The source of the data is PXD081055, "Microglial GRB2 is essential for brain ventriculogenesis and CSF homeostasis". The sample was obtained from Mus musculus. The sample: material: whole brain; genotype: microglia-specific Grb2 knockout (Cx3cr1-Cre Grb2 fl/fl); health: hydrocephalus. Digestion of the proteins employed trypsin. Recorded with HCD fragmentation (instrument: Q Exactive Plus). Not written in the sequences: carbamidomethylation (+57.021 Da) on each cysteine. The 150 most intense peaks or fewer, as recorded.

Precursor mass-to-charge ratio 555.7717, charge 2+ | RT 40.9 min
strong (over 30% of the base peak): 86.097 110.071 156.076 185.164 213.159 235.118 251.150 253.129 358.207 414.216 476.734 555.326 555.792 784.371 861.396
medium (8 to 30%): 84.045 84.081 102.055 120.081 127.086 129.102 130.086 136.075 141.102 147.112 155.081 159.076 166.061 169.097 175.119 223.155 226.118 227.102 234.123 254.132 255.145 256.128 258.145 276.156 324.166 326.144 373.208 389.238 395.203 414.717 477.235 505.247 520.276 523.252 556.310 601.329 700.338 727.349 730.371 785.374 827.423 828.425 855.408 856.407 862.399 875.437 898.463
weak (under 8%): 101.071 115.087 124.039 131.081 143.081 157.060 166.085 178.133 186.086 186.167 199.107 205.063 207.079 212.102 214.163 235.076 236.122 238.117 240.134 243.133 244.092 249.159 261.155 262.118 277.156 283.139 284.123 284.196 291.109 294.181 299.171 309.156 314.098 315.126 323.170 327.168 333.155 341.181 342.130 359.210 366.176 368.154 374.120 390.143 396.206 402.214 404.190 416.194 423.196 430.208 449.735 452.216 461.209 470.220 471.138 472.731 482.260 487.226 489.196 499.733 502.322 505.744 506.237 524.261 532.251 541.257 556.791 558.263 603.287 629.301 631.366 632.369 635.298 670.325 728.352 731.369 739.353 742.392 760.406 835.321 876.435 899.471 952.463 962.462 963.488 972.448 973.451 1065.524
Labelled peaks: 156.076 is y1, 253.129 is y2, 324.166 is y3, 395.203 is y4, 670.325 is y6, 727.349 is y7, 784.371 is y8, 855.408 is y9, 952.463 is y10, 476.734 is y10++, 505.247 is y11++, 159.076 is b2, 256.128 is b3, 327.168 is b4, 235.118 is y2-H2O, 506.237 is y5-NH3, 238.117 is b3-H2O, 309.156 is b4-H2O, 366.176 is b5-H2O, 423.196 is b6-H2O, 131.081 is a2, 299.171 is a4, 186.086 is internal AGG, 226.118 is internal GPA, 240.134 is internal AAP, 262.118 is internal GGF, 283.139 is internal GPAG, 333.155 is internal GFQ, 404.190 is internal GFQA, 430.208 is internal PAGGF, 558.263 is internal PAGGFQ, 84.045 is imm. Q-NH3, 101.071 is imm. Q, 110.071 is imm. H, 120.081 is imm. F, 236.122 is y2-H2O 13C, 254.132 is y2 13C, 396.206 is y4 13C, 477.235 is y10++ 13C, 505.744 is y11++ 13C, 728.352 is y7 13C, 785.374 is y8 13C, 856.407 is y9 13C
Peptide: TGPAGGFQAAPH (99%)
Modified residues: none
Formula: C49H71N15O15
Calculated mass: 1109.5254 Da
Matched intensity: 32%
Bonds covered: 10 of 11
Protein's organism: Mus musculus
Observed mass: 1109.529 Da
Specificity: one end was not made by the enzyme
Residues the ladder does not order: F7-Q8